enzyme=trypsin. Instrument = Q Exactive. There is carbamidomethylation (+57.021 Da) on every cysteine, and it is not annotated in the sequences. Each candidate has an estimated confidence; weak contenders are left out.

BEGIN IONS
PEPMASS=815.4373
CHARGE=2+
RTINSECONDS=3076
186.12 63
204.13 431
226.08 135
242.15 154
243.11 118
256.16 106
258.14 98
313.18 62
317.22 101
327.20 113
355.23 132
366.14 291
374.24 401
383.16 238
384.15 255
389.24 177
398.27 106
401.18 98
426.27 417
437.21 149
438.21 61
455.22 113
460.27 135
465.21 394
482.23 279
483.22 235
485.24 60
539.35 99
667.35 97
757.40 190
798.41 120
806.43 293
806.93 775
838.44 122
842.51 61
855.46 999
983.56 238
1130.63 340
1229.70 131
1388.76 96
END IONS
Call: QNGTVFKPGNNVGIGK
Est. probability: 99%
Chemical formula: C71H116N22O22
Calculated monoisotopic mass: 1628.8635 Da
Bonds covered: 8 of 15
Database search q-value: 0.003
Observed mass: 1628.860 Da
Residues the ladder does not order: Q1-N2, G3-T4, P8-V12, G15-K16
Peak identities: y2-H2O 186.12 | y2 204.13 | b2-NH3 226.08 | b2 243.11 | int(GTV) 258.14 | y3 317.22 | int(VGIG) 327.20 | y4 374.24 | b4-H2O 383.16 | b4-NH3 384.15 | b4 401.18 | b5-H2O 482.23 | b5-NH3 483.22 | b7-H2O 757.40 | p-H2O^2 806.43 | p-NH3^2 806.93 | y9-NH3 838.44 | y9 855.46 | y10 983.56 | y11 1130.63 | y12 1229.70